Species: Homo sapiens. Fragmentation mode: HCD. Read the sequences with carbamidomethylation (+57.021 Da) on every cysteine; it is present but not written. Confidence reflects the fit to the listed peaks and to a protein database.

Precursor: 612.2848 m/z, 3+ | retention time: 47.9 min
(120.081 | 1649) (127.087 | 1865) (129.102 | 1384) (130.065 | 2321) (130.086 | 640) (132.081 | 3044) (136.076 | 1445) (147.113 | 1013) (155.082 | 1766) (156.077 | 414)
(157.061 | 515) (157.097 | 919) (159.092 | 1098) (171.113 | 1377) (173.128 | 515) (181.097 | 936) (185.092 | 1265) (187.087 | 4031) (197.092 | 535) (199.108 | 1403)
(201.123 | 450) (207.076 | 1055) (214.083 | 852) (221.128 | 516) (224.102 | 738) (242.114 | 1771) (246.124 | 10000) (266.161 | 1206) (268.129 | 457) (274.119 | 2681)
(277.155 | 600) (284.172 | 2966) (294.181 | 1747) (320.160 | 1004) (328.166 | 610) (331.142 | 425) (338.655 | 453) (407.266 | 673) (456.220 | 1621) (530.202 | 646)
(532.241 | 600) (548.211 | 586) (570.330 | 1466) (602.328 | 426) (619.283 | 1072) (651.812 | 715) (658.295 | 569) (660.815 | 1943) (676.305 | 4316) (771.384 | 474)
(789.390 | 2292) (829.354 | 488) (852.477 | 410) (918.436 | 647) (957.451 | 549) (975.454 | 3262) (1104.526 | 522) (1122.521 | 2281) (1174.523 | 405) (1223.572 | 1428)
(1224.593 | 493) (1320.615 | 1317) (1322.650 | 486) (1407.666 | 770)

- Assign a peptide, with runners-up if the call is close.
  #1 SWGPSPTFGELGYGDHK [firm, 99%]

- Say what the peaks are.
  {"a2": 246.124, "y6": 676.305, "y9": 975.454, "y2": 284.172, "b2": 274.119, "y7": 789.390, "y10": 1122.521, "y12^2": 660.815, "internal GP-CO": 127.087, "internal GPS": 242.114, "internal GP": 155.082, "F immonium": 120.081, "y4": 456.220, "Y immonium": 136.076, "y11": 1223.572, "internal PT": 199.108, "y1-H2O": 129.102, "internal LG": 171.113, "y12": 1320.615, "internal PS": 185.092, "y2-H2O": 266.161, "W immonium": 159.092, "y5": 619.283, "y1": 147.113, "internal PT-H2O": 181.097, "internal PS-CO": 157.097, "y13": 1407.666, "internal GPS-H2O": 224.102, "y12-H2O^2": 651.812, "y8": 918.436, "y1-NH3": 130.086, "internal PTFGE": 532.241, "y6-H2O": 658.295, "y9-H2O": 957.451, "y7-H2O": 771.384, "y6^2": 338.655, "b3": 331.142}

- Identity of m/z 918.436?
  m/z 918.436: y8, the last 8 residues (ELGYGDHK), charge 1+.

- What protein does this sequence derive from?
  Protein RCC2 (RCC2, Q9P258), residues 452 to 468.

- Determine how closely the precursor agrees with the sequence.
  The m/z calculates to 612.2847, so the error is +0.2 ppm.